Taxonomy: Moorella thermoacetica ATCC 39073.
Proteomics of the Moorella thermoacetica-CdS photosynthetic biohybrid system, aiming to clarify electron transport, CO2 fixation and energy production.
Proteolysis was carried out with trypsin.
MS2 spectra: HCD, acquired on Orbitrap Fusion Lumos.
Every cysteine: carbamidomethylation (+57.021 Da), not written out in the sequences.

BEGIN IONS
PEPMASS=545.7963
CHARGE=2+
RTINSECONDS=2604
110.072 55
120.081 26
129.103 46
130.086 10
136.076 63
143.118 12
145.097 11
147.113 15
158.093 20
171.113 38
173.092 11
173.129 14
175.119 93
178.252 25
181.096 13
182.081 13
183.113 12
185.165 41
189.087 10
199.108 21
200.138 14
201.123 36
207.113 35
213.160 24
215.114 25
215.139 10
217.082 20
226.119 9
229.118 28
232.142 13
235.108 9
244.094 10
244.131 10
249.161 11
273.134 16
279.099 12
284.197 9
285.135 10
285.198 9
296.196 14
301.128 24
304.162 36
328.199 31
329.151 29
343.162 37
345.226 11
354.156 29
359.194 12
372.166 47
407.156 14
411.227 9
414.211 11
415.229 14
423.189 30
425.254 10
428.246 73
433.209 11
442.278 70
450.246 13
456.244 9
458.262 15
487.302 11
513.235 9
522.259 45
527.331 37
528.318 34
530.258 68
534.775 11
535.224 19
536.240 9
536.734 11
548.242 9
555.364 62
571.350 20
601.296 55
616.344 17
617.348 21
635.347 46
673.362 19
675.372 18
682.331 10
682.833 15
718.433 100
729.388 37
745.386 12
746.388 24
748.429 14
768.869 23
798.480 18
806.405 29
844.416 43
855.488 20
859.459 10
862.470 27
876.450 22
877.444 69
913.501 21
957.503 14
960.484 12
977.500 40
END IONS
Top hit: IDNLLVM[Oxidation]EK
Posterior probability: 0.90
PTMs: oxidation on M7 | Formula: C47H83N11O16S | Calculated mass: 1089.5740 Da | Precursor error: +3.7 ppm | Intensity explained: 18% | Backbone bonds with an ion: 7 of 8 | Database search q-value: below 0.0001 | Precursor neutral mass: 1089.578 Da | Residues whose order the peaks leave open: M7-E8
Assignments:
129.103  y1-H2O
130.086  y1-NH3
147.113  y1
201.123  a2
229.118  b2
343.162  b3
359.194  y3-CH4SO
423.189  y3
456.244  b4
458.262  y4-CH4SO
522.259  y4
571.350  y5-CH4SO
635.347  y5
748.429  y6
862.470  y7
913.501  y8-CH4SO
977.500  y8